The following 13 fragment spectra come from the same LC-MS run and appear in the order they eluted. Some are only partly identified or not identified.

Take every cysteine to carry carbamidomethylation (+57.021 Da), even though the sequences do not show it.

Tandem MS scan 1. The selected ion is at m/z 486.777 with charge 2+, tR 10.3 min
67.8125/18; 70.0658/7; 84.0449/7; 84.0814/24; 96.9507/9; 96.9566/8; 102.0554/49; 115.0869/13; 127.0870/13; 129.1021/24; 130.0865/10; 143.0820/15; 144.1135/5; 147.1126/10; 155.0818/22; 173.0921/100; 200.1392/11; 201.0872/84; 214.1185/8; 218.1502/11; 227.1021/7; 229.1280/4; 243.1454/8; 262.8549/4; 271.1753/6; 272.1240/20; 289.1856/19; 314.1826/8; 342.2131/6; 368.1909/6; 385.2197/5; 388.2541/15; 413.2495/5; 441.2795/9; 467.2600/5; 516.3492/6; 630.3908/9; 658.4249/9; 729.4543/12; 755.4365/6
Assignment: no peptide assigned

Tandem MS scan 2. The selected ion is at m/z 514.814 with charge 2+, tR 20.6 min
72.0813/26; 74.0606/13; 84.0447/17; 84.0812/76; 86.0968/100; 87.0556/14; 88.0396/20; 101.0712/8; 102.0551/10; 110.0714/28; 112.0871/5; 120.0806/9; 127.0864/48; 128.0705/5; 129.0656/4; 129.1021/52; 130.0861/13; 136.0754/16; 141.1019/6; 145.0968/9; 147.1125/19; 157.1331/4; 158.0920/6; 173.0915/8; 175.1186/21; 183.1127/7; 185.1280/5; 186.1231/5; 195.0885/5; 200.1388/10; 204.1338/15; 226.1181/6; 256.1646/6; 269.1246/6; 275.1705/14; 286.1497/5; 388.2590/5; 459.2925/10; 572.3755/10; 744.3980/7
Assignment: not identified

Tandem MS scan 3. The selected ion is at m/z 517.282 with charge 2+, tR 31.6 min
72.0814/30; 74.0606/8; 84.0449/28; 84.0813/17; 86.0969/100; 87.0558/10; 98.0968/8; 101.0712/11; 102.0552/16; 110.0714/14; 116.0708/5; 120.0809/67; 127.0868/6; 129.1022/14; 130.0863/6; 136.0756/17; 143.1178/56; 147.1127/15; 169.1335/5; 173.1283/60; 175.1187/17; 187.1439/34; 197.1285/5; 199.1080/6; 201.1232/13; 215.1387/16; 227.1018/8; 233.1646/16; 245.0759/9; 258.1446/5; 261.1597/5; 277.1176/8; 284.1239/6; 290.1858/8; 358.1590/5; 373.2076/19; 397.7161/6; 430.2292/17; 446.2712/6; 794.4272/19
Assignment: TVGATTLNEK
Conf.: 40%
Matched peaks: {"86.0969": "imm(L/I)", "173.1283": "a2", "72.0814": "imm(V)", "84.0449": "imm(E-H2O)", "84.0813": "imm(K-NH3)", "430.2292": "b5", "102.0552": "imm(E)", "147.1127": "y1", "129.1022": "y1-H2O", "201.1232": "b2", "87.0558": "imm(N)", "74.0606": "a1", "130.0863": "y1-NH3", "258.1446": "b3"}

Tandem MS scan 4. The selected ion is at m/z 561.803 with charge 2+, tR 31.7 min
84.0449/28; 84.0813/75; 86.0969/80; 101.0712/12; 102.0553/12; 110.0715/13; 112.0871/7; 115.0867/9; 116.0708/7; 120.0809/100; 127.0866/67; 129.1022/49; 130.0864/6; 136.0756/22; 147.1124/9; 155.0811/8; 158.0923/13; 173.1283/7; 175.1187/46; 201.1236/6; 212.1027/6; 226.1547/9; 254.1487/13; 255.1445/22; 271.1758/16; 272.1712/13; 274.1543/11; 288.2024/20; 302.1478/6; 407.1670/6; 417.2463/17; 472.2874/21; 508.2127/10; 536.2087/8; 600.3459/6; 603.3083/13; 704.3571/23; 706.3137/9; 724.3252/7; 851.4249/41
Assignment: KVM[+15.9949]IDTFPR
Conf.: 50%
Matched peaks: {"120.0809": "imm(F)", "86.0969": "imm(L/I)", "84.0813": "imm(K-NH3)", "175.1187": "y1", "851.4249": "b7", "704.3571": "b6", "255.1445": "y2-NH3", "158.0923": "y1-NH3", "603.3083": "b5", "272.1712": "y2", "112.0871": "imm(R-NH3)"}

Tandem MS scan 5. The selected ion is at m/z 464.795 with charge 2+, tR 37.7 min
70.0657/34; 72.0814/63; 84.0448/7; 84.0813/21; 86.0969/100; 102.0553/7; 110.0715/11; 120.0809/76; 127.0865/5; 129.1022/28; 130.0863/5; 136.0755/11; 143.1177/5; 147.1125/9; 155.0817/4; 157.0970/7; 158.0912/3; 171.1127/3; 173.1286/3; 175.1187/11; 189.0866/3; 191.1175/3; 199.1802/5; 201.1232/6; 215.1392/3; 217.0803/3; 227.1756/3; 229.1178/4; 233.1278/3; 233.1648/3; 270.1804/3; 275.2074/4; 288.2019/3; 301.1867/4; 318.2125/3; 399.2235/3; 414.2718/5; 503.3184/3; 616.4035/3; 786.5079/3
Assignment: AAGILDKLK
Conf.: 75%
Matched peaks: {"86.0969": "imm(L/I)", "129.1022": "y1-H2O", "84.0813": "imm(K-NH3)", "147.1125": "y1", "130.0863": "y1-NH3", "399.2235": "int. GILD", "503.3184": "y4", "616.4035": "y5", "786.5079": "y7"}

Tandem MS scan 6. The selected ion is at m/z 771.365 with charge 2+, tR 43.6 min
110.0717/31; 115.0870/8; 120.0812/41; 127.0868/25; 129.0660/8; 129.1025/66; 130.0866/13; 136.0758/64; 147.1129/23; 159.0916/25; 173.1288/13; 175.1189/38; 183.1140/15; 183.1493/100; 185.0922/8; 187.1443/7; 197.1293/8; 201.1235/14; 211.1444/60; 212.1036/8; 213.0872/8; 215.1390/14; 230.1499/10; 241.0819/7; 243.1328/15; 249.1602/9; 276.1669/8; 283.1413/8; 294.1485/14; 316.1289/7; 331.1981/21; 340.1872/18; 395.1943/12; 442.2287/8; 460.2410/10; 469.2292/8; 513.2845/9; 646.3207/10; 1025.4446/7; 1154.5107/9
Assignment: LPLEESYWETM[+15.9949]K
Conf.: 45%
Matched peaks: {"183.1493": "a2", "129.1025": "y1-H2O", "136.0758": "imm(Y)", "211.1444": "b2", "159.0916": "imm(W)", "147.1129": "y1", "331.1981": "y3-CH4SO", "340.1872": "int. PLE", "294.1485": "y2", "130.0866": "y1-NH3", "395.1943": "y3", "646.3207": "y5-CH4SO", "460.2410": "y4-CH4SO", "230.1499": "y2-CH4SO", "469.2292": "int. PLEE"}

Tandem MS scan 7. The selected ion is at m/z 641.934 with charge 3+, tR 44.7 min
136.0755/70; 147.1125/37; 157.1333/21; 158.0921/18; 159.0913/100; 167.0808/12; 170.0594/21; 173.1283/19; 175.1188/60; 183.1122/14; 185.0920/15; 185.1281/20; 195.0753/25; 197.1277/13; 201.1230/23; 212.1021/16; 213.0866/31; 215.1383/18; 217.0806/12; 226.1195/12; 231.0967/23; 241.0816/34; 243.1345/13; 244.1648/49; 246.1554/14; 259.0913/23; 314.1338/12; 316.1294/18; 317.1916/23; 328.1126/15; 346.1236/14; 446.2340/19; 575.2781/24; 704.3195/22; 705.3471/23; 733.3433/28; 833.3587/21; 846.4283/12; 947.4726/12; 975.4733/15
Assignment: ETTEWEWEEEEEAAR
Conf.: 99%
Molecular formula: C82H114N20O34
Monoisotopic mass: 1922.7806 Da
Explained intensity: 38%
Matched peaks: {"159.0913": "imm(W)", "175.1188": "y1", "213.0866": "b2-H2O", "575.2781": "y5", "317.1916": "y3", "231.0967": "b2", "704.3195": "y6", "833.3587": "y7", "446.2340": "y4", "158.0921": "y1-NH3", "246.1554": "y2", "314.1338": "b3-H2O"}

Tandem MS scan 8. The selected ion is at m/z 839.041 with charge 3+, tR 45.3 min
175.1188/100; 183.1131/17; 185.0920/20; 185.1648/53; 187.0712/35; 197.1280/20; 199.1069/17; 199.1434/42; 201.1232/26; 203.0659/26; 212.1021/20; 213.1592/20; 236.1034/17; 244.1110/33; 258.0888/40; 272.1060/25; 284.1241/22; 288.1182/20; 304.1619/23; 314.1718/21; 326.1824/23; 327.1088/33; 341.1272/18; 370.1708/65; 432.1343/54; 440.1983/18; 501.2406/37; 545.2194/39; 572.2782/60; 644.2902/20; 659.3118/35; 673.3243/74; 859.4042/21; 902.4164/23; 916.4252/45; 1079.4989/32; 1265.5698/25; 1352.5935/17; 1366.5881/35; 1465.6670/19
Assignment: none found

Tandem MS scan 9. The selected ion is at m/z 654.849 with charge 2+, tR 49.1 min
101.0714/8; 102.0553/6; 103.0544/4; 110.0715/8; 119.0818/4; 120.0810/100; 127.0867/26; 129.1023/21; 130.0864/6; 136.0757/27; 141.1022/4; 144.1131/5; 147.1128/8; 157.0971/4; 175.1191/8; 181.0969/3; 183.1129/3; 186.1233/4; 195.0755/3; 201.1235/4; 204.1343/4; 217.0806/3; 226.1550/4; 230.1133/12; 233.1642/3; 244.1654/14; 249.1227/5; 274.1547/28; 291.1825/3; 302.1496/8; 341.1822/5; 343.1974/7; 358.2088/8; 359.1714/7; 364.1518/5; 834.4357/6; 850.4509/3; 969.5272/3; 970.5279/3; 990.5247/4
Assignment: none found

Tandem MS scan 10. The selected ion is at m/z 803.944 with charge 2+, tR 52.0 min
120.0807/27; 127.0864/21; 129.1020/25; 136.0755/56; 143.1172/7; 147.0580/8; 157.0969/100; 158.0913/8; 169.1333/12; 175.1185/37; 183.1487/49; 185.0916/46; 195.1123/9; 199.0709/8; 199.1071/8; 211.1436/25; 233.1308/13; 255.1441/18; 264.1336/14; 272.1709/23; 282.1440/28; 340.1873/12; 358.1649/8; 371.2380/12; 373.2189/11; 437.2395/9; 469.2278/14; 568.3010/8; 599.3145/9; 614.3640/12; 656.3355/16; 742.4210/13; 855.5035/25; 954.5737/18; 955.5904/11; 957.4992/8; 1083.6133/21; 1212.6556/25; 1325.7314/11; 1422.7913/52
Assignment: SPPIEEVIQSGVVPR
Conf.: 98%
Molecular formula: C71H119N19O23
Monoisotopic mass: 1605.8726 Da
Explained intensity: 70%
Matched peaks: {"157.0969": "a2", "1422.7913": "y13", "183.1487": "int. PI-CO", "185.0916": "b2", "175.1185": "y1", "282.1440": "b3", "211.1436": "int. PI", "855.5035": "y8", "1212.6556": "y11", "272.1709": "y2", "1083.6133": "y10", "954.5737": "y9", "255.1441": "y2-NH3", "264.1336": "b3-H2O", "469.2278": "int. PIEE", "742.4210": "y7", "340.1873": "int. PIE", "371.2380": "y3", "614.3640": "y6", "1325.7314": "y12", "437.2395": "int. PPIE", "195.1123": "int. PP", "158.0913": "y1-NH3"}

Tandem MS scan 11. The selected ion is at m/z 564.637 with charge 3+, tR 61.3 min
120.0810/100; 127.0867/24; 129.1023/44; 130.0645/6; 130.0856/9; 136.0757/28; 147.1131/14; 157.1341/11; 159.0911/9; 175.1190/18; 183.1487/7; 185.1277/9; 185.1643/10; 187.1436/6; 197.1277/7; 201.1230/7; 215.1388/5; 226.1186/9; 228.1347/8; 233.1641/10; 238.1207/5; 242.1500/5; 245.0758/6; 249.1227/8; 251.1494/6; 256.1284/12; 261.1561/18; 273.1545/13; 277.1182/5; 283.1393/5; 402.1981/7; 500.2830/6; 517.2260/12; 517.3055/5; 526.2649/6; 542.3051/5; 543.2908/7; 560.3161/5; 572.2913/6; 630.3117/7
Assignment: unidentified

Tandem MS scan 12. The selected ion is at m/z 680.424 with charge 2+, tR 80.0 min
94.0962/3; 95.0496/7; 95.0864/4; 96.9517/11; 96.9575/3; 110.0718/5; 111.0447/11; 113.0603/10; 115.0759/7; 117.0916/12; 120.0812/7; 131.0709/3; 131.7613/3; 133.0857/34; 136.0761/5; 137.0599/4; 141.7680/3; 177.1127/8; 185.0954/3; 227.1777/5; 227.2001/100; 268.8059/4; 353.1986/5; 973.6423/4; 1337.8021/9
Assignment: no confident match

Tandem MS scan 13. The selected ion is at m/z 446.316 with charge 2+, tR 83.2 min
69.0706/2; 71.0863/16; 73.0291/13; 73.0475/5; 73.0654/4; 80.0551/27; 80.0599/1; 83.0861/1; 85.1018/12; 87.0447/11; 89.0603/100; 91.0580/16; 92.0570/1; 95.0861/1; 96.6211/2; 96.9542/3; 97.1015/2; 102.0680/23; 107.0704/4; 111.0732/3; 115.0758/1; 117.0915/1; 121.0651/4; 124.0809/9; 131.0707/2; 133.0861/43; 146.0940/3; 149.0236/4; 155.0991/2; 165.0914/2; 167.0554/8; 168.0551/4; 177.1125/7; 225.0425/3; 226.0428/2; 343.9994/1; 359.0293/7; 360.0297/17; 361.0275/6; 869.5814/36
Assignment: unknown

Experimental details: The protease here was trypsin. For these spectra the fragmentation method was HCD.